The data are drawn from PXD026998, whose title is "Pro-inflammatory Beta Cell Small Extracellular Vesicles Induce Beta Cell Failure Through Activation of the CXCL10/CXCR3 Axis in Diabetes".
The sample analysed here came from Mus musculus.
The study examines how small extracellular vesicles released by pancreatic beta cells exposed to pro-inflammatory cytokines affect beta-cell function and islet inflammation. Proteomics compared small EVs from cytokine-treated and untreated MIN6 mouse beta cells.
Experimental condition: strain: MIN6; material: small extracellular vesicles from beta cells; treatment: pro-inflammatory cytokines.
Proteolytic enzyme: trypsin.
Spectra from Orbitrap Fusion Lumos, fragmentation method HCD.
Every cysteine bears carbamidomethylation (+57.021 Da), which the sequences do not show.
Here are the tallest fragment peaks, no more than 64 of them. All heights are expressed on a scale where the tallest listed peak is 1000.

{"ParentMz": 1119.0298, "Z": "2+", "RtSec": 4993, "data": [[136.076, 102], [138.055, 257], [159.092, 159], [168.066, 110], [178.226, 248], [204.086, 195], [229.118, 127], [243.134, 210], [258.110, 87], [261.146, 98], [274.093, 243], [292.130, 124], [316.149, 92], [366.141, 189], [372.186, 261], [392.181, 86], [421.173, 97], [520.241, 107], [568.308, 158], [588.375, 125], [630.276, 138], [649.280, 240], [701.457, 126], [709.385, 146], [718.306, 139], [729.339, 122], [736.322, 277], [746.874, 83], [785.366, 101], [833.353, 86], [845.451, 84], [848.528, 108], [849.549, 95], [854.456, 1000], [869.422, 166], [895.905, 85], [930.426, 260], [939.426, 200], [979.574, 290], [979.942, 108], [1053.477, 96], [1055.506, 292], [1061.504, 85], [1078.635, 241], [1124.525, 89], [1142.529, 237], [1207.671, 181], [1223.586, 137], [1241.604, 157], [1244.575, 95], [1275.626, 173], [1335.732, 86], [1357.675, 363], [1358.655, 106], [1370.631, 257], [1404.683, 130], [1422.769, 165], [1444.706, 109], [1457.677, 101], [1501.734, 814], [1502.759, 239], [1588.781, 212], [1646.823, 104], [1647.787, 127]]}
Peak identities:
261.146 → y2
1404.683 → y12
1501.734 → y13
1588.781 → y14
229.118 → b2
392.181 → b3
520.241 → b4
649.280 → b5
736.322 → b6
833.353 → b7
930.426 → b8
1244.575 → b11
1357.675 → b12
1444.706 → b13
895.905 → b15++
939.426 → b16++
1053.477 → b18++
243.134 → y2-H2O
718.306 → b6-H2O
979.942 → b17-H2O++
316.149 → int SVE
421.173 → int YQE
136.076 → immonium Y
159.092 → immonium W
Rank 1: LDYQESPPGKEISCWSVEL (secure, 99%)
Formula: C99H149N23O34S
Bonds covered: 14 of 18
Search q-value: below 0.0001
From protein: Inter-alpha-trypsin inhibitor heavy chain H4 (ITIH4, Q3T052)
Precursor neutral mass: 2236.045 Da
Residues the ladder does not order: L1-D2, G9-E11, C14-W15